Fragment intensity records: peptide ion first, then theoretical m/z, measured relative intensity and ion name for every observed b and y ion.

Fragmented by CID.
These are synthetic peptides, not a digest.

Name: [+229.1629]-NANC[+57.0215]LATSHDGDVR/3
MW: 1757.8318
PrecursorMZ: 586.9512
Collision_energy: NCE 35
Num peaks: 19
274.1874 30 y2
443.7043 1 y8^2
446.2358 2 y4
479.2229 1 y9^2
529.2932 1 b3
561.2627 3 y5
599.7955 1 b9^2
657.3089 5 b10^2
689.3239 5 b4
698.3217 3 y6
743.3331 100 b12^2
785.3536 3 y7
792.8673 1 b13^2
802.4079 3 b5
873.4450 3 b6
886.4013 3 y8
957.4385 2 y9
974.4927 2 b7
1061.5247 1 b8

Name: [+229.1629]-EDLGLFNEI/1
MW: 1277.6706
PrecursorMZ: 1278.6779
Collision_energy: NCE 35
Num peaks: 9
359.2128 2 b1
474.2397 42 b2
587.3238 22 b3
644.3453 37 b4
757.4293 57 b5
805.4454 1 y7
904.4977 53 b6
1018.5406 49 b7
1147.5833 100 b8

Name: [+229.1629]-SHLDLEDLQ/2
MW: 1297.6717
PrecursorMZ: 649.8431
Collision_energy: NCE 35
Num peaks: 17
260.1605 3 y2
341.6897 2 b4^2
375.1874 1 y3
398.2318 3 b5^2
454.2611 1 b2
462.7531 7 b6^2
504.2300 2 y4
520.2665 100 b7^2
567.3452 5 b3
576.8085 38 b8^2
617.3141 9 y5
682.3721 4 b4
732.3410 1 y6
795.4562 5 b5
924.4988 8 b6
1039.5258 9 b7
1152.6099 11 b8

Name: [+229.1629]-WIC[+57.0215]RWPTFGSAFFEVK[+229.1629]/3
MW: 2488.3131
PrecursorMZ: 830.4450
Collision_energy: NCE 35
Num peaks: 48
376.2757 51 y1
416.2495 21 b1
423.2363 8 b4^2
449.7654 1 y5^2
475.3441 41 y2
485.2840 2 y6^2
516.2759 8 b5^2
528.8000 8 y7^2
529.3336 14 b2
557.3107 4 y8^2
564.8024 6 b6^2
604.3867 32 y3
615.3262 9 b7^2
630.8449 13 y9^2
681.3688 3 y10^2
688.8604 6 b8^2
689.3643 16 b3
717.3712 22 b9^2
729.8951 11 y11^2
751.4551 81 y4
760.8871 48 b10^2
796.4057 76 b11^2
822.9348 2 y12^2
845.4653 13 b4
869.9399 70 b12^2
898.5236 40 y5
900.9854 8 y13^2
943.4741 44 b13^2
969.5607 20 y6
981.0007 15 y14^2
1007.9954 100 b14^2
1031.5447 12 b5
1037.5427 43 y15^2
1056.5928 33 y7
1057.5297 58 b15^2
1113.6141 20 y8
1128.5974 1 b6
1229.6451 4 b7
1260.6826 11 y9
1361.7302 4 y10
1376.7135 3 b8
1433.7350 2 b9
1458.7831 9 y11
1520.7670 2 b10
1591.8041 4 b11
1644.8623 5 y12
1738.8726 3 b12
1885.9409 1 b13

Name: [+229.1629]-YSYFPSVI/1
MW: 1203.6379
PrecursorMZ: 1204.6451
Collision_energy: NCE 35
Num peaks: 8
393.2336 3 b1
480.2656 12 b2
562.3235 1 y5
643.3289 35 b3
790.3973 100 b4
887.4501 4 b5
974.4821 15 b6
1073.5505 45 b7